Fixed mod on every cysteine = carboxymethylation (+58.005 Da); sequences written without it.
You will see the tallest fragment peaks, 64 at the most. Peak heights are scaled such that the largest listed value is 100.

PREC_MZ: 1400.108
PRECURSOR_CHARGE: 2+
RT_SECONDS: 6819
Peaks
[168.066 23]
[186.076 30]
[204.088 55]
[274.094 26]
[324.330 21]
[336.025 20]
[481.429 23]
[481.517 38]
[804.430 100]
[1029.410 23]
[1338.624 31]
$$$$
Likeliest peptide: NMNCIEMGGNPLENSGFEPGAFDGLK 0.60
Fragment ions:
m/z 804.430: y8
m/z 1338.624: y13

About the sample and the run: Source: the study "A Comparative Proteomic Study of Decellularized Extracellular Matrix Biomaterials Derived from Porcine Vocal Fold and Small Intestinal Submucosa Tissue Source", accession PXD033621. The sample is from Sus scrofa. The sample: material: vocal fold; treatment: decellularized. The digestion used trypsin. Acquisition was done on Orbitrap Fusion.